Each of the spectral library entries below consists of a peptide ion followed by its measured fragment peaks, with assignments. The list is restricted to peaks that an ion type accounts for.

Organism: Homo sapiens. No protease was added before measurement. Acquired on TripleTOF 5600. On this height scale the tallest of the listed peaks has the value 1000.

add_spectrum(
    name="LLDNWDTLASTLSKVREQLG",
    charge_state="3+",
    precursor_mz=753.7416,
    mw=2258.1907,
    mz_values=np.array([2033.058, 1288.701, 1617.899, 701.383, 1217.685, 199.184, 1130.691, 1029.586, 959.510, 102.056, 1804.028, 829.488, 439.216, 1073.585, 1012.580]),
    intensity_values=np.array([1000, 608, 500, 401, 400, 309, 263, 258, 255, 226, 221, 186, 173, 130, 129]),
    assignment=["y18", "y12", "y15", "y6", "y11", "a2", "y10", "y9", "y17²⁺", "imm(E)", "y16", "y7", "b4-NH3", "y19²⁺", "y9-NH3"]
)
Match confidence: 0.99

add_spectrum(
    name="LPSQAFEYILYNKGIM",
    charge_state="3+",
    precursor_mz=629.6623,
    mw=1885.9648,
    mz_values=np.array([725.364, 936.441, 1049.528, 562.297, 1737.933, 773.383, 1624.839, 838.444, 644.335, 150.058, 918.423, 908.449, 384.188, 448.256, 755.376, 497.273, 313.148, 951.537, 136.077]),
    intensity_values=np.array([1000, 454, 429, 378, 365, 334, 304, 200, 180, 166, 161, 153, 126, 122, 121, 121, 118, 104, 91]),
    assignment=["y6", "b8", "b9", "y5", "b15", "b7", "b14", "y7", "b6", "y1", "b8-H2O", "a8", "int PSQA", "y4", "b7-H2O", "b5", "int PSQ", "y8", "imm(Y)"]
)
Match confidence: 0.99

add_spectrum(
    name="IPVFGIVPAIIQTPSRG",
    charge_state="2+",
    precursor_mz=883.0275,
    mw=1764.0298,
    mz_values=np.array([1039.595, 1138.655, 1308.779, 1455.843, 514.300, 613.377, 211.141, 486.302, 726.449, 416.225, 758.435, 627.377, 645.329, 823.491, 399.209, 292.194, 628.303]),
    intensity_values=np.array([1000, 564, 466, 301, 151, 141, 140, 122, 96, 93, 88, 85, 71, 66, 64, 59, 57]),
    assignment=["y10", "y11", "y13", "y14", "b5", "int PVFGIV", "b2", "a5", "b7", "y4", "y7", "b6", "y6", "b8", "y4-NH3", "b3-H2O", "y6-NH3"]
)
Match confidence: 0.99

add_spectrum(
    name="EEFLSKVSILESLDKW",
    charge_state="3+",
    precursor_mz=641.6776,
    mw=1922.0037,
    mz_values=np.array([777.383, 1404.779, 120.081, 259.095, 1664.970, 333.191, 316.150, 648.336, 241.073, 561.301, 1517.802, 448.231, 1344.737, 1015.546, 1090.595, 1072.564, 902.466, 833.465, 588.260, 102.057, 890.468, 851.465, 815.434]),
    intensity_values=np.array([1000, 930, 916, 847, 745, 742, 727, 680, 657, 651, 570, 569, 551, 534, 525, 523, 502, 483, 472, 421, 340, 333, 331]),
    assignment=["y6", "y12", "imm(F)", "b2", "y14", "y2", "y5-NH3²⁺", "y5", "b2-H2O", "y4", "y13", "y3", "b12-H2O", "b9-H2O", "y9", "y9-H2O", "b8-H2O", "b7", "b5-H2O", "a1", "y7", "b15-NH3²⁺", "b7-H2O"]
)
Match confidence: 0.99

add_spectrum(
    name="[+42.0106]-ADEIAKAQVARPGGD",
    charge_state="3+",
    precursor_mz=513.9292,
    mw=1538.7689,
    mz_values=np.array([1069.584, 1182.654, 870.434, 572.272, 671.347, 1426.714, 1539.767, 1311.697, 471.204, 358.120, 713.882, 345.140, 799.408, 229.081, 245.075, 741.371, 998.530, 476.243, 499.777, 1293.701, 782.374, 200.138, 114.056, 217.079, 501.248, 1409.693, 542.239, 869.446, 455.264, 1195.655, 1408.690, 358.158, 1409.712, 330.130, 853.400, 299.174]),
    intensity_values=np.array([1000, 655, 547, 458, 405, 394, 360, 275, 190, 175, 152, 149, 134, 130, 122, 102, 88, 82, 80, 75, 74, 64, 59, 59, 53, 52, 50, 46, 46, 43, 39, 37, 36, 31, 30, 28]),
    assignment=["y11", "y12", "y9", "y6", "y7", "y14", "prec", "y13", "b4", "b3", "y14²⁺", "y4", "y8", "b2", "int DE", "b7", "y10", "b9-NH3²⁺", "y10²⁺", "y13-H2O", "y8-NH3", "int AK", "b1", "int DE-CO", "y5", "y14-NH3", "b5", "b8", "int QVAR", "b11", "y14-H2O", "int DEI", "y14-H2O iso1", "a3", "y9-NH3", "int AQV"]
)
Match confidence: 0.99